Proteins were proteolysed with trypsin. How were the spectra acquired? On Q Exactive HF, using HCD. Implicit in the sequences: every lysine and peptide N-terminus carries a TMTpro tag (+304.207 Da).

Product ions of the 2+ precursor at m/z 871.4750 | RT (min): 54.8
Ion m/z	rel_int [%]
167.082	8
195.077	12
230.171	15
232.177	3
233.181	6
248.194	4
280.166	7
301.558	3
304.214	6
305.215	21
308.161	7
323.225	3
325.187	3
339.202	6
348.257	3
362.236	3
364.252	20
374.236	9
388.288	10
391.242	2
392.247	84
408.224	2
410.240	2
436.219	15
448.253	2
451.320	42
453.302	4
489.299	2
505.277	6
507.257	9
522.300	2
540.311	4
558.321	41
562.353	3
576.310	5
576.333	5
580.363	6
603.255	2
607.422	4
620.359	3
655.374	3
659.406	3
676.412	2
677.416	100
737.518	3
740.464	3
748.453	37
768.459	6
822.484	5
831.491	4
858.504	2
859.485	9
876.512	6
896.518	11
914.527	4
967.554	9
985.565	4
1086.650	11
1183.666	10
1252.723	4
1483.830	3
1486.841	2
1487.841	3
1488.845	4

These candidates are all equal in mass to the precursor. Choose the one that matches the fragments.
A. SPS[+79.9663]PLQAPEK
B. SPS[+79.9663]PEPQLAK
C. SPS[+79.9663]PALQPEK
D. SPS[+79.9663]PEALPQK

The answer is A. Compare the matched b and y ions: 8 for A, 4 for B, 6 for C and 4 for D.

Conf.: 0.99
Identified fragments:
451.320,y1
580.363,y2
677.416,y3
748.453,y4
876.512,y5
1086.650,y7
392.247,b1
489.299,b2
562.353,y2-H2O
659.406,y3-H2O
858.504,y5-H2O
859.485,y5-NH3
1252.723,y9-H3PO4
558.321,b3-H3PO4
655.374,b4-H3PO4
768.459,b5-H3PO4
896.518,b6-H3PO4
967.554,b7-H3PO4
364.252,a1
822.484,prec-H3PO4++
339.202,int(PLQ)
410.240,int(PLQA)
603.255,int(PS[+79.9663]PLQ)
305.215,whole tag